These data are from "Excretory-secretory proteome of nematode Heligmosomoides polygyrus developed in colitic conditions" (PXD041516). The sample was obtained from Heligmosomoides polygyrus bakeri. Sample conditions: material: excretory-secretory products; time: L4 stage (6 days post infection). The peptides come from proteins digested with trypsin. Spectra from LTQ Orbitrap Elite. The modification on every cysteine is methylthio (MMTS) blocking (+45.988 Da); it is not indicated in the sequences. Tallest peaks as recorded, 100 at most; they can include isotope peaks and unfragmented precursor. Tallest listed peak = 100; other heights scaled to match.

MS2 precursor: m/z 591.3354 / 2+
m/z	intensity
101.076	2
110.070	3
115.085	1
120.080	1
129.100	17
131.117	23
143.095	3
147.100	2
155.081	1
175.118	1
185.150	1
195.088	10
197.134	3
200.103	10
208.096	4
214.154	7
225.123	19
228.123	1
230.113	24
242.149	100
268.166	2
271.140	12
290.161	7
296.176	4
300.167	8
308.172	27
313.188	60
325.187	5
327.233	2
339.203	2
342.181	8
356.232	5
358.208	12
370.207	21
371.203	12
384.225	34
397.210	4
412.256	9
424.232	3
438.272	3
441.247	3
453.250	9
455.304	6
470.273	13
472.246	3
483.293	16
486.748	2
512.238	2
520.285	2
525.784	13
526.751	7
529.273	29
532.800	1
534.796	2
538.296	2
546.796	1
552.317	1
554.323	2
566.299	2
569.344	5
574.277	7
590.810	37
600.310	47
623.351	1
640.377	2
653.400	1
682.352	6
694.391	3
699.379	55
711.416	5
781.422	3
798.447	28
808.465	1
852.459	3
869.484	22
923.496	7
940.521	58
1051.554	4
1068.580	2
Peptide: IQAAVVAGNKPN (0.99)
Molecular formula: C51H88N16O16 | Calculated monoisotopic mass: 1180.6564 Da | Share of listed intensity explained: 68% | Bonds covered: 9 of 11 | Species: Heligmosomoides polygyrus | Precursor neutral mass: 1180.656 Da | Peptide ends: one end was not made by the enzyme
Assigned peaks: 242.149 b2, 313.188 b3, 940.521 y10, 699.379 y7, 600.310 y6, 384.225 b4, 529.273 y5, 798.447 y8, 230.113 y2, 869.484 y9, 370.207 int. QAAV, 225.123 b2-NH3, 483.293 b5, 371.203 int. AGNK, 271.140 int. QAA, 358.208 y3, 200.103 int. QA, 300.167 int. GNK, 923.496 y10-NH3, 214.154 a2, 682.352 y7-NH3, 356.232 a4, 1051.554 y11-NH3, 781.422 y8-NH3, 852.459 y9-NH3, 1068.580 y11, 534.796 y11(2+), 653.400 b7